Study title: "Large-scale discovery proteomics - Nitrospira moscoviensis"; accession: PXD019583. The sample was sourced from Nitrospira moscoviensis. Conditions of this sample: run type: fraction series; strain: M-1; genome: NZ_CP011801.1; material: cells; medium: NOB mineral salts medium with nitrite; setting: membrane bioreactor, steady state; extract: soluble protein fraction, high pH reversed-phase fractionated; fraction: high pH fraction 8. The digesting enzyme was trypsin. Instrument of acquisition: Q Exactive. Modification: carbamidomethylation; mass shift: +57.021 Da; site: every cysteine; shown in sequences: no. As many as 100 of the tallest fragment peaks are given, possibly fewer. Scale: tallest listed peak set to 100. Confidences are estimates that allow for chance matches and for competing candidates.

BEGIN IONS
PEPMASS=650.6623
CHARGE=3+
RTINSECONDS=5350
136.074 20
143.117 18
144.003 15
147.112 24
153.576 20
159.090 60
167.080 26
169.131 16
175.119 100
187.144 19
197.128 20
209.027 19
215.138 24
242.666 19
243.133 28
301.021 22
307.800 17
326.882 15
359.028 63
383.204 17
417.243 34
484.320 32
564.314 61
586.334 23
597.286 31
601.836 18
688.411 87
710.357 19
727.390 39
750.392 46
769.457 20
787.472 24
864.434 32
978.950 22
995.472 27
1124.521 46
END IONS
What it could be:
* KLEENLVEMNWFLER [high]
Modifications: none | Calculated monoisotopic mass: 1948.9717 Da | Mass error: -3.4 ppm | Backbone bonds with an ion: 8 of 14 | Taxon: Nitrospira moscoviensis | Stretches of unproven order: K1-L6, L13-E14
Peak identities: 159.090 immonium W, 175.119 y_1, 215.138 internal-LE-CO, 243.133 internal-LE, 417.243 y_3, 564.314 y_4, 597.286 b_5-NH3, 727.390 b_6, 750.392 y_5, 864.434 y_6, 995.472 y_7, 1124.521 y_8